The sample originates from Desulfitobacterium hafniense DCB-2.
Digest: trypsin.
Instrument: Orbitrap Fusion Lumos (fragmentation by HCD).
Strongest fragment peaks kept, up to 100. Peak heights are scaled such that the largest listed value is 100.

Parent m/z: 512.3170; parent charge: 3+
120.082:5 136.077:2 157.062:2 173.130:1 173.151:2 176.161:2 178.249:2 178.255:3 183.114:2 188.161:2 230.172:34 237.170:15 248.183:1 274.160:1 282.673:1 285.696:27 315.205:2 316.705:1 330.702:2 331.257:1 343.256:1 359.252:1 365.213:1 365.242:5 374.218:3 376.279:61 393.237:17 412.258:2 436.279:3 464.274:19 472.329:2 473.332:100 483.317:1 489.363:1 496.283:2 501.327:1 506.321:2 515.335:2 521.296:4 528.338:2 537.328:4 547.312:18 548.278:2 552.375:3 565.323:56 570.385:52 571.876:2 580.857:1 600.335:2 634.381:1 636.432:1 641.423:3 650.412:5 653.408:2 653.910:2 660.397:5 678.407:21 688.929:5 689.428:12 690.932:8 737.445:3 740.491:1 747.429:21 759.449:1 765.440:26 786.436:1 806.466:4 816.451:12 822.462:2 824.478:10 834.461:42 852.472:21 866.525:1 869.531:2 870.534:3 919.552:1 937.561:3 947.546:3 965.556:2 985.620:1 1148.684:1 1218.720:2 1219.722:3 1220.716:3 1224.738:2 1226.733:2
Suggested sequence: (tmt)-YATLSSLPPK(tmt) - 99%
Modified residues: a TMT 6/10/11-plex tag on the N-terminus and a TMT 6/10/11-plex tag on K10
Molecular formula: C66[13C]8H121N13[15N]2O19
Theoretical neutral mass: 1533.9172 Da
Precursor error: +7.8 ppm
Share of listed intensity explained: 81%
Bonds covered: 9 of 9
Source protein: Acetyl-coenzyme A carboxylase carboxyl transferase subunit beta (accD, B8FTK7)
Organism: Desulfitobacterium hafniense
Neutral mass: 1533.929 Da
Fragment matches: 473.332 y2 | 376.279 y1 | 565.323 b3 | 570.385 y3 | 834.461 b6-H2O | 230.172 cleaved tag | 285.696 y3++ | 765.440 b5 | 852.472 b6 | 678.407 b4 | 747.429 b5-H2O | 464.274 b2 | 547.312 b3-H2O | 393.237 b1 | 237.170 y2++ | 824.478 a6 | 650.412 a4 | 365.242 a1 | 660.397 b4-H2O | 537.328 a3 | 737.445 a5 | 937.561 a7 | 552.375 y3-H2O | 947.546 b7-H2O | 436.279 a2 | 965.556 b7 | 136.077 Imm-Y | 359.252 y1-NH3